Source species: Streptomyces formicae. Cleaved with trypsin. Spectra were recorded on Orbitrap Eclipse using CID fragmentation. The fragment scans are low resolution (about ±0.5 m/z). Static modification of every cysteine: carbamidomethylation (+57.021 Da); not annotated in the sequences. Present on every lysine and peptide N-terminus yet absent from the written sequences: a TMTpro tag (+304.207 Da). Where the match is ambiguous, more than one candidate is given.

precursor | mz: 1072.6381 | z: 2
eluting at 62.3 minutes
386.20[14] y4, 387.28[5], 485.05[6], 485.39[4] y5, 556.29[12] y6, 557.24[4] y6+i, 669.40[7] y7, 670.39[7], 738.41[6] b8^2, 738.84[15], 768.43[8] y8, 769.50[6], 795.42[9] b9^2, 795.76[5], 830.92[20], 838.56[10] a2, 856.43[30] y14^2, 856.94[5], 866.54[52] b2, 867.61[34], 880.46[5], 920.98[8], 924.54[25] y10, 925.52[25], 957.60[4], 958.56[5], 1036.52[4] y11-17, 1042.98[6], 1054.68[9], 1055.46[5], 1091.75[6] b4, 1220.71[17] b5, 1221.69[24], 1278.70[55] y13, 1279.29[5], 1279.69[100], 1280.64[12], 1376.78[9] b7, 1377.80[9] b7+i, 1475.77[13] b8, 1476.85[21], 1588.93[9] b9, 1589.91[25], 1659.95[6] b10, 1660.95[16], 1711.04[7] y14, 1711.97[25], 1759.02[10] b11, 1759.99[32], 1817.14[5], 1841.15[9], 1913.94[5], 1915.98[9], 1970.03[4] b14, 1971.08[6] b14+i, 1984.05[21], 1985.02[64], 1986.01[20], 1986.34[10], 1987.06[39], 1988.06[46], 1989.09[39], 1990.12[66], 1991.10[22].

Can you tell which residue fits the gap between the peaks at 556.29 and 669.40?
Gap of 113.11 observed, consistent with residue mass 113.08 for leucine or isoleucine (L/I).

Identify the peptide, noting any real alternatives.
EKPQEGVVLAVGPGR (confidence 0.99)

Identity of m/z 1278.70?
The identity of the m/z 1278.70 peak is y13: the last 13 residues (PQEGVVLAVGPGR), charge 1+.

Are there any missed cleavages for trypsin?
No missed cleavages.

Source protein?
Co-chaperonin GroES (groES, A0A291QE72), residues 40 to 54.

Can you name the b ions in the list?
b2, b4, b5, b7, b8, b9, b10, b11 and b14.